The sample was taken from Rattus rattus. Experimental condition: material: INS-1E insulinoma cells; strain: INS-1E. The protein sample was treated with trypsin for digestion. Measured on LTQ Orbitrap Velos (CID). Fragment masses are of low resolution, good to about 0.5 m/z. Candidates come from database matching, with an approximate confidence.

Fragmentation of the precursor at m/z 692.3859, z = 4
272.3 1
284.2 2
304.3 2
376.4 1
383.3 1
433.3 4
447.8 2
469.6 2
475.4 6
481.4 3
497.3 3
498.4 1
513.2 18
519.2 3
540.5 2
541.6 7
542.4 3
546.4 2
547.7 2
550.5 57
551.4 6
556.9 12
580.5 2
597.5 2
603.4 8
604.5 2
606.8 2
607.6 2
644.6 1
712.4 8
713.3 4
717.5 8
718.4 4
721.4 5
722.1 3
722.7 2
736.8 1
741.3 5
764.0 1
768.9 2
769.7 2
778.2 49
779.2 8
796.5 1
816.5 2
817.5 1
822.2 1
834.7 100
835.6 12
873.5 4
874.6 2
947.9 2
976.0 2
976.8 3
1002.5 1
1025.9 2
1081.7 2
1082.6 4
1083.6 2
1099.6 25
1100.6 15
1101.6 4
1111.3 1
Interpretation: [iTRAQ8plex]-AVGK[iTRAQ8plex]DNFTLIPEGVNGIEER
Assignment confidence: near certain, 99%
Formula: C108[13C]14H200N32[15N]2O38 | Share of listed intensity explained: 68% | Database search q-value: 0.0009 | Protein: Dihydropyrimidinase-related protein 1 (Crmp1, Q62950) | Residues: 342-361
Fragment assignments:
* 433.3 = y3
* 475.4 = b2
* 550.5 = y10^2
* 603.4 = y5
* 604.5 = y5 iso1
* 606.8 = y11^2
* 712.4 = b8-H2O^2
* 717.5 = y6
* 718.4 = y6 iso1
* 721.4 = b8^2
* 778.2 = b9^2
* 834.7 = b10^2
* 873.5 = y8
* 874.6 = y8 iso1
* 976.0 = b13^2
* 1025.9 = b14^2
* 1099.6 = y10
* 1100.6 = y10 iso1